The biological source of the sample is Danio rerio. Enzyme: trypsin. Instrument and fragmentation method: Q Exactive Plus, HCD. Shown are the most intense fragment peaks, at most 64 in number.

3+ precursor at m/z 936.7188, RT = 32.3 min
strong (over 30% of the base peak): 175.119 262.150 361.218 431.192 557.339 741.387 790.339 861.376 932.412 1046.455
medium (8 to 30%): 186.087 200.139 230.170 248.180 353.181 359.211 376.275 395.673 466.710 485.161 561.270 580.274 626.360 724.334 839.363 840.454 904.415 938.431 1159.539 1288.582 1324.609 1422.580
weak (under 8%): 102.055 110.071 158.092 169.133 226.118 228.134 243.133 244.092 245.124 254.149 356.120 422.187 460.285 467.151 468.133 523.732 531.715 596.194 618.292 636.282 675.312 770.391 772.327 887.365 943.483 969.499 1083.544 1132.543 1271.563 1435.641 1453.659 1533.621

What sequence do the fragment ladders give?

The precursor ion (m/z 936.7188, charge 3+) has a neutral mass of 2807.135 Da.

Here is the y series, read from the C-terminus and starting from water plus a proton (19.018):
y1 175.119: +156.101 = R
y2 262.150: +87.031 = S
y3 361.218: +99.068 = V
y4 460.285: +99.067 = V
y5 557.339: +97.054 = P
y6 724.334: +166.995 = S(+79.97)
y7 839.363: +115.029 = D
y8 938.431: +99.068 = V
From: last y ion; to: whole peptide (MH+); difference: 1869.71 = an unread stretch

The b ions, taken from the N-terminus, build up from a proton (1.007):
b1 359.211: +358.204 = E with the terminal +229.16
b3 561.270: +202.059 = a gap consistent with A + M, or D + S
b4 618.292: +57.022 = G
b5 675.312: +57.020 = G
b6 790.339: +115.027 = D
b7 861.376: +71.037 = A
b8 932.412: +71.036 = A
b9 1046.455: +114.043 = N
b10 1159.539: +113.084 = L/I
b11 1288.582: +129.043 = E

The complement of y 938.431 lies 582.14 from b 1288.582: an unread stretch

These singly charged ions give only part of the sequence: (tmt)-E<202.059>GGDAANLE<582.14>VDS(ph)PVVSR. I and L are not distinguished.

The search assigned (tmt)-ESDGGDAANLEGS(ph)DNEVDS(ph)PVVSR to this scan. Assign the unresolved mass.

- SD: calculated 202.059, observed 202.059
- GS(ph)DNE: calculated 582.132, observed 582.14
Peptide mass: 2807.137 Da (calculated).

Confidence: 99%
Explained peaks:
ion	m/z
Imm-E	102.055
y1-NH3+	158.092
y1+	175.119
AN internal	186.087
NL-CO internal	200.139
NL internal	228.134
intact tag	230.170
LE internal	243.133
NE internal	244.092
y2-NH3+	245.124
y2+	262.150
b1+	359.211
y3+	361.218
y4+	460.285
LEGS(ph) internal	467.151
y5+	557.339
b3+	561.270
b4+	618.292
y6-H3PO4+	626.360
b5+	675.312
y6+	724.334
y7-H3PO4+	741.387
b6-H2O+	772.327
b6+	790.339
y7+	839.363
y8-H3PO4+	840.454
b7+	861.376
a8+	904.415
b8+	932.412
y8+	938.431
y9-H3PO4+	969.499
b9+	1046.455
y10-H3PO4+	1083.544
b10+	1159.539
b11-NH3+	1271.563
b11+	1288.582
y13-H3PO4+	1422.580